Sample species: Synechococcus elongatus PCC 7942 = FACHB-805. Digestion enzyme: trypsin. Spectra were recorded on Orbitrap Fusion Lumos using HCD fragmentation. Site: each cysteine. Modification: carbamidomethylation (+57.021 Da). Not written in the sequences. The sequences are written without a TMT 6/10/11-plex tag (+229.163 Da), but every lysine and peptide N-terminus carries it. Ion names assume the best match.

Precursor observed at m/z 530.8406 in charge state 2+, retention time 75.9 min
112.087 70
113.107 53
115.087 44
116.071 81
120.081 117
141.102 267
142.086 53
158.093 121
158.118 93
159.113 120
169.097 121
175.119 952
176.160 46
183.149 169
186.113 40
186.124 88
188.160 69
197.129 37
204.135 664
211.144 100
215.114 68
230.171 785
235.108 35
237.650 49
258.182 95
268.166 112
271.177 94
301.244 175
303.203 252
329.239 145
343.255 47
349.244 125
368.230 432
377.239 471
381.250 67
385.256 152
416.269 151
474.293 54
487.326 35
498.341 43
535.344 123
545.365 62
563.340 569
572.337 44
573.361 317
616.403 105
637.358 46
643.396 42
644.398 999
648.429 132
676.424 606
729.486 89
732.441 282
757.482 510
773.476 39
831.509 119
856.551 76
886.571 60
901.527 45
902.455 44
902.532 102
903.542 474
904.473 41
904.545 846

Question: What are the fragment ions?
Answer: 175.119: y1, 385.256: y3, 498.341: y4, 732.441: y6, 329.239: b1, 416.269: b2, 563.340: b3, 676.424: b4, 773.476: b5, 158.093: y1-NH3, 271.177: y2-NH3, 368.230: y3-NH3, 301.244: a1, 535.344: a3, 648.429: a4, 112.087: immonium R-NH3, 120.081: immonium F, 230.171: whole tag

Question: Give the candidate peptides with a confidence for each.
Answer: VSFIPIR - very high, 99%

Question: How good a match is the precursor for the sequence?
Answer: With a calculated m/z of 530.8395, the error comes to +2.2 ppm.

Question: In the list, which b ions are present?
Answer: b1, b2, b3, b4 and b5.

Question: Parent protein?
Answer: Cytidyltransferase-related (Synpcc7942_0205, Q31RT2), residues 71 to 77; it is shared, with other genes numbering 1.